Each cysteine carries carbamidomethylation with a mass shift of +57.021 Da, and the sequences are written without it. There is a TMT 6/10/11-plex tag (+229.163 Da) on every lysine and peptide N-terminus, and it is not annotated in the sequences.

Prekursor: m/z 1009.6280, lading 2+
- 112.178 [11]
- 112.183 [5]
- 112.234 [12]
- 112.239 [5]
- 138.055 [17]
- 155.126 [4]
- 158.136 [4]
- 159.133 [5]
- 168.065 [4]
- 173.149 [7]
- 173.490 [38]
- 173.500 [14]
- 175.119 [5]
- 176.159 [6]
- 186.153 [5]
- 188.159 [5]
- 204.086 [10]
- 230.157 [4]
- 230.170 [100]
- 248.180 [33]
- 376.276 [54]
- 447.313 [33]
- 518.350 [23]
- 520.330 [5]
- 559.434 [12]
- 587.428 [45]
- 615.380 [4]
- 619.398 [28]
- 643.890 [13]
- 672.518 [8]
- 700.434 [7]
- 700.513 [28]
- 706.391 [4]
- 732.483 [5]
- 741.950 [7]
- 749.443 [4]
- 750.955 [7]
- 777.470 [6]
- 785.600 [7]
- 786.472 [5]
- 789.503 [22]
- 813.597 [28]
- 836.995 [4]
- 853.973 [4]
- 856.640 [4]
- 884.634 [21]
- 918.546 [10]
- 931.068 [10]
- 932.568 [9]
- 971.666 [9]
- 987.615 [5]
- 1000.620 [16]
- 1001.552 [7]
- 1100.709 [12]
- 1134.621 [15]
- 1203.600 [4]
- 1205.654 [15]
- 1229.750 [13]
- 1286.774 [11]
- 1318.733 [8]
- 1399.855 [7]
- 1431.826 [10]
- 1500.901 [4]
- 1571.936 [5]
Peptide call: KLLASEEGITAAK, near certain, 99%
Modified residues: only the fixed ones
Calculated mass: 2017.2392 Da
Share of listed intensity explained: 71%
Bonds covered: 12 of 12
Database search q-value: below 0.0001
Residues whose order the peaks leave open: none
Annotation: tag ion = 230.170, y1 = 376.276, y2 = 447.313, y3 = 518.350, a1 = 559.434, b1 = 587.428, b7 2+ = 615.380, y4 = 619.398, b8 2+ = 643.890, a2 = 672.518, b9 2+ = 700.434, b2 = 700.513, y5 = 732.483, b10-H2O 2+ = 741.950, b10 2+ = 750.955, b11-H2O 2+ = 777.470, a3 = 785.600, b11 2+ = 786.472, y6 = 789.503, b3 = 813.597, a4 = 856.640, b4 = 884.634, y7 = 918.546, b5 = 971.666, prec-H2O 2+ = 1000.620, b6 = 1100.709, y9 = 1134.621, y10 = 1205.654, b7 = 1229.750, b8 = 1286.774, y11 = 1318.733, b9 = 1399.855, y12 = 1431.826, b10 = 1500.901, b11 = 1571.936

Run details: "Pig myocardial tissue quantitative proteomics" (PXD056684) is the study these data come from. The origin of the sample is Sus scrofa domesticus. Experimental condition: strain: Large White; material: myocardial tissue. The protease here was trypsin. MS/MS on Orbitrap Fusion, fragmentation by HCD.